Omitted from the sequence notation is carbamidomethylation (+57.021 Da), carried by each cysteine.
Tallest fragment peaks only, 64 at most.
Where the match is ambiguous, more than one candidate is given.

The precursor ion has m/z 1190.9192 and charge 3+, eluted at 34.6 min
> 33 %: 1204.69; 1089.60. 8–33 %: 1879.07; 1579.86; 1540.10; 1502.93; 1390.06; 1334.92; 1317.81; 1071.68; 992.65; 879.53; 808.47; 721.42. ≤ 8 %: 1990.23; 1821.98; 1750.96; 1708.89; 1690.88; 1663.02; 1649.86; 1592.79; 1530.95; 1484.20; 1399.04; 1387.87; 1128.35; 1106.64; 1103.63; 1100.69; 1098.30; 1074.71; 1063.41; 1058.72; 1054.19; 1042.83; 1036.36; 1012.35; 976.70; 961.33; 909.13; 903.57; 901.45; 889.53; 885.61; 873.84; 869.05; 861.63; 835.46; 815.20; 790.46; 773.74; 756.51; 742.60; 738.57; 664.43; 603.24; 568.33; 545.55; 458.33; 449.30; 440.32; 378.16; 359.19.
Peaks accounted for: 359.19 [b4-H2O], 378.16 [y4], 440.32 [y10++], 449.30 [y5], 458.33 [b5-H2O], 545.55 [y12++], 664.43 [y7], 721.42 [y8], 756.51 [b8-H2O], 790.46 [y9-H2O], 808.47 [y9], 879.53 [y10], 885.61 [b9-H2O], 903.57 [b9], 992.65 [y11], 1071.68 [y12-H2O], 1089.60 [y12], 1098.30 [y23++], 1204.69 [y13], 1317.81 [y14], 1334.92 [y28++], 1502.93 [y16], 1649.86 [y17], 1663.02 [b17], 1750.96 [y18], 1821.98 [y19]
Peptide call: TSTSVQGLEGSDTLKGTSATFNALDPIASGNTASGSK - 0.99
Formula: C148H244N42O60
Calculated monoisotopic mass: 3569.7333 Da
Precursor error: +0.7 ppm
Bond coverage: 17 of 36
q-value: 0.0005
Residues the ladder does not order: T1-E9, G10-L14, K15-T17, N22-A23, N31-T32, S34-K37

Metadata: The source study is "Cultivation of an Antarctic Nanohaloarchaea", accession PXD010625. Proteins were proteolysed with trypsin. Instrument: Orbitrap Fusion Lumos. Fragment m/z values are accurate only to about 0.5.